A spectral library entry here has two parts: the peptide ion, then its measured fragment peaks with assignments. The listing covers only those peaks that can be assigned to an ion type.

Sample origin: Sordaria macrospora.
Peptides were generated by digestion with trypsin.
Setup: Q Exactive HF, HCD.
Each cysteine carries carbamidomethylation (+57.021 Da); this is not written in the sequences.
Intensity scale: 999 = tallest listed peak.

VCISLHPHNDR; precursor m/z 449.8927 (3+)
110.072 548 immonium H
133.044 43 immonium C(cam)
175.120 279 y1
201.124 36 int IS
223.156 29 int LH-CO
232.113 28 a2
235.120 125 int HP
246.127 264 int CI-CO
251.151 26 int LH
260.106 122 b2
274.123 35 int CI
320.173 47 int SLH-H2O
338.182 107 int SLH
343.145 92 int CIS-H2O
361.154 83 int CIS
404.188 47 y3
541.249 95 y4
621.279 44 y5-NH3
638.302 999 y5
775.362 101 y6
888.454 30 y7
975.474 145 y8
ID confidence: 99%

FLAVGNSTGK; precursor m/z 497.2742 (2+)
72.082 74 immonium V
84.082 77 immonium K-NH3
86.097 374 immonium L/I
120.081 999 immonium F
129.103 86 y1-H2O
147.114 28 y1
233.165 636 a2
261.161 270 b2
305.182 143 y3
332.197 93 b3
392.212 41 y4
563.282 200 y6
733.387 284 y8
ID confidence: 99%